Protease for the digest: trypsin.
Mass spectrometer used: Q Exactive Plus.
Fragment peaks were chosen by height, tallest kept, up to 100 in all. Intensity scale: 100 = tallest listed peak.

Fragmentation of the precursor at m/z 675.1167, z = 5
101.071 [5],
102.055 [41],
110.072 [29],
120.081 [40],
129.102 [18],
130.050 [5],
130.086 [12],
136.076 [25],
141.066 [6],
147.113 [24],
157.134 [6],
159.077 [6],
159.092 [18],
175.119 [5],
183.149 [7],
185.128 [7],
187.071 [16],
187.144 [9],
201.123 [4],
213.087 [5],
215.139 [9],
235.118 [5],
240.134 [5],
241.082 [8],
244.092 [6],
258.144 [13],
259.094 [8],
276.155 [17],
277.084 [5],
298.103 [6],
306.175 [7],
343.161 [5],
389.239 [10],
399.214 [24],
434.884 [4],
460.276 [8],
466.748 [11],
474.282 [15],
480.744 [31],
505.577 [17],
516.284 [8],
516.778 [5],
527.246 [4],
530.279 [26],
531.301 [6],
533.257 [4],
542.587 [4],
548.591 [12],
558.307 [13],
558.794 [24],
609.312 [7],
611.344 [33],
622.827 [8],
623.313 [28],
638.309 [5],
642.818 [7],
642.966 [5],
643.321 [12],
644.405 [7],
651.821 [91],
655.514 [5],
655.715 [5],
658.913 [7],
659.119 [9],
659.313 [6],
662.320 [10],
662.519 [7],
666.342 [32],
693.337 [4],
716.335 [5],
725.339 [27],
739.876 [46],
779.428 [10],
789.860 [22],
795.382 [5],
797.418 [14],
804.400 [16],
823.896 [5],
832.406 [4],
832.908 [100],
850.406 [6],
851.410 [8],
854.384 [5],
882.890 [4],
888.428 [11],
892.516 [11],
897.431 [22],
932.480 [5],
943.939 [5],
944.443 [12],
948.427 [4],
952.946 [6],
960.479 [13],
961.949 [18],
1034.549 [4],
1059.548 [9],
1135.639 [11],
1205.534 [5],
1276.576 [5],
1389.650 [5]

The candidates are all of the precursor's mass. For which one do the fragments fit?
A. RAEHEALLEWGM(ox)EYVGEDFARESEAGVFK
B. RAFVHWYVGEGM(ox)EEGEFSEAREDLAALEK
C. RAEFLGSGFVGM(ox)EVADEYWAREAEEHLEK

Answer: B
b and y ions matched to peaks: 2 for A, 29 for B and 3 for C.

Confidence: confident
What each peak is: 102.06 -> E immonium | 110.07 -> H immonium | 120.08 -> F immonium | 129.10 -> y(1)-H2O+ | 130.09 -> y(1)-NH3+ | 136.08 -> Y immonium | 147.11 -> y(1)+ | 157.13 -> internal-LA-CO | 159.08 -> internal-GE-CO | 159.09 -> W immonium | 185.13 -> internal-LA | 187.07 -> internal-GE | 241.08 -> internal-EE-H2O | 244.09 -> internal-GEG | 258.14 -> y(2)-H2O+ | 259.09 -> internal-EE | 276.16 -> y(2)+ | 277.08 -> internal-M(ox)E | 306.18 -> b(5)++ | 343.16 -> internal-VGEG | 389.24 -> y(3)+ | 399.21 -> b(6)++ | 434.88 -> b(11)+++ | 460.28 -> y(4)+ | 474.28 -> b(4)+ | 480.74 -> b(7)++ | 530.28 -> b(8)++ | 558.31 -> y(10)++ | 558.79 -> b(9)++ | 611.34 -> b(5)+ | 622.83 -> y(11)++ | 623.31 -> b(10)++ | 642.82 -> b(11)-H2O++ | 643.32 -> b(11)-H2O++ isotope | 651.82 -> b(11)++ | 662.32 -> precursor-CH4SO^5 | 662.52 -> precursor-CH4SO^5 isotope | 666.34 -> y(12)++ | 716.34 -> b(12)-H2O++ | 725.34 -> b(12)++ | 739.88 -> y(13)++ | 789.86 -> b(13)++ | 797.42 -> b(6)+ | 804.40 -> y(14)++ | 823.90 -> y(15)-H2O++ | 832.91 -> y(15)++ | 854.38 -> b(14)++ | 882.89 -> b(15)++ | 888.43 -> y(16)-H2O++ | 897.43 -> y(16)++ | 952.95 -> y(17)-H2O++ | 960.48 -> b(7)+ | 961.95 -> y(17)++ | 1059.55 -> b(8)+